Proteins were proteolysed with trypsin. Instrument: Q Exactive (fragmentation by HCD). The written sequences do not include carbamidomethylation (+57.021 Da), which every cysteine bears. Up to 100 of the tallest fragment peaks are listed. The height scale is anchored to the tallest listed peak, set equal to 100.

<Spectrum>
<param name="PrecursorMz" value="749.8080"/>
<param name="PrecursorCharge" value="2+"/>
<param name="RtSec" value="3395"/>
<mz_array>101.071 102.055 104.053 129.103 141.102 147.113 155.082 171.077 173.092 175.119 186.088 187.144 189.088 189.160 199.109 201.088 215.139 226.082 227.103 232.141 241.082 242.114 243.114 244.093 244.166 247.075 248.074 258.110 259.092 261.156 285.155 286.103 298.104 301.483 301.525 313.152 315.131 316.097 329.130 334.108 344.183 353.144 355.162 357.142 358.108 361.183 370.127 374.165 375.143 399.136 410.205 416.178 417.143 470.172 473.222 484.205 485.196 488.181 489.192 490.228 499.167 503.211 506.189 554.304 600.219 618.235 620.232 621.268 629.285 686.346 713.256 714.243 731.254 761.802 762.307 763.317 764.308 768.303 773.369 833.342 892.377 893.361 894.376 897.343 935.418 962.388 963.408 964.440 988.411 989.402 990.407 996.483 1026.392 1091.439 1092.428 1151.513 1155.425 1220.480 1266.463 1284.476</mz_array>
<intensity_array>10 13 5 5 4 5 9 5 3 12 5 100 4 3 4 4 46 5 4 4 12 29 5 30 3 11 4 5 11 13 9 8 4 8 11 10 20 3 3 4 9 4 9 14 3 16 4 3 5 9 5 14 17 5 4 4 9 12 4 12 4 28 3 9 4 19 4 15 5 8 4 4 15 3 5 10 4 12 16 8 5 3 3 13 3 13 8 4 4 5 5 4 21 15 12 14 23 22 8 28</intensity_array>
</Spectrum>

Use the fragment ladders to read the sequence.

The uncharged mass of the precursor at m/z 749.8080 (2+) is 1497.601 Da.

Reading from the C-terminal end, the y series starts at water plus a proton (19.018):
y1 175.119: +156.101 = R
y? 361.183: +186.064 = a gap that fits W, or A + D, or E + G (order open)
y? 490.228: +129.045 = E
y? 621.268: +131.040 = M
y? 768.303: +147.035 = M(+15.99)
y? 897.343: +129.040 = E
y? 1026.392: +129.049 = E
y? 1155.425: +129.033 = E
y? 1284.476: +129.051 = E
From the last y ion to the whole peptide (MH+): 214.13 = a gap that fits L/I + T (order open)

Series: b; read from: N-terminus; start: a proton (1.007):
b2 215.139: +214.132 = a gap that fits L/I + T (order open)
b3 344.183: +129.044 = E
b4 473.222: +129.039 = E

What the steps support is {214.132}EEEEM[Oxidation]ME{186.064}R; they leave the rest open.

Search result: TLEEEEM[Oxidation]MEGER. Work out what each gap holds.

214.132 = TL (calculated 214.132)
186.064 = GE (calculated 186.064)
Peptide mass: 1497.596 Da (calculated).

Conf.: probable, 95%
Peak labels:
imm(E)	102.055
imm(M)	104.053
y1	175.119
a2	187.144
b2	215.139
b3	344.183
y3	361.183
b4	473.222
y4	490.228
y5	621.268
y6	768.303
y7-CH4SO	833.342
y7	897.343
y8-CH4SO	962.388
y8	1026.392
y9-CH4SO	1091.439
y9	1155.425
y10-CH4SO	1220.480
y10-H2O	1266.463
y10	1284.476